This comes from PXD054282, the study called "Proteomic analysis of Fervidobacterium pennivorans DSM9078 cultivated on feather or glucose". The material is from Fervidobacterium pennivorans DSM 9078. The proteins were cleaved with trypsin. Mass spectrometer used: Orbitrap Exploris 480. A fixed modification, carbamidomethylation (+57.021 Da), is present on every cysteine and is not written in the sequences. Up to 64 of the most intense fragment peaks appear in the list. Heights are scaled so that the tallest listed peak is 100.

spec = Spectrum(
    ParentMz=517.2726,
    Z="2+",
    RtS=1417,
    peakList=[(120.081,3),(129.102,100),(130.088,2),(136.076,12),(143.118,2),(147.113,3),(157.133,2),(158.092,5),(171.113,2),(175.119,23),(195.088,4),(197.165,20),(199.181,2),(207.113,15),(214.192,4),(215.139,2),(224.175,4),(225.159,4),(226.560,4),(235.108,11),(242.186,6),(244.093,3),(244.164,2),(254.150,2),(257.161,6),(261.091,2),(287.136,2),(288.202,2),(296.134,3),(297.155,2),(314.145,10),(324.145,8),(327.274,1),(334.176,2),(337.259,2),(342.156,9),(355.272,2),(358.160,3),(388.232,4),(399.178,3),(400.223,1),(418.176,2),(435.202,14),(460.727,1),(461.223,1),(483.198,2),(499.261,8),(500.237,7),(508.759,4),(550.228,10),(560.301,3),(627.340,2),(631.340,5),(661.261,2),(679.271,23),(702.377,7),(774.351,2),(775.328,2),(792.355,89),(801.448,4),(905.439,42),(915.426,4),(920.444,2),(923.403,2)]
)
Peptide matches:
1. KIIEDMER 0.99
Modifications: none; Elemental formula: C43H76N12O15S; Calculated monoisotopic mass: 1032.5274 Da; Explained intensity: 46%; Bonds covered: 6 of 7; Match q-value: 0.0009; Protein: Peptide chain release factor 2 (prfB, H9UEY9); Location: 64-71
Fragment assignments: {"175.119": "y1", "435.202": "y3", "550.228": "y4", "679.271": "y5", "792.355": "y6", "905.439": "y7", "242.186": "b2", "355.272": "b3", "158.092": "y1-NH3", "287.136": "y2-NH3", "418.176": "y3-NH3", "661.261": "y5-H2O", "774.351": "y6-H2O", "775.328": "y6-NH3", "224.175": "b2-H2O", "225.159": "b2-NH3", "337.259": "b3-H2O", "214.192": "a2", "327.274": "a3", "508.759": "precursor-NH3²⁺", "261.091": "int(ME)", "358.160": "int(IED)"}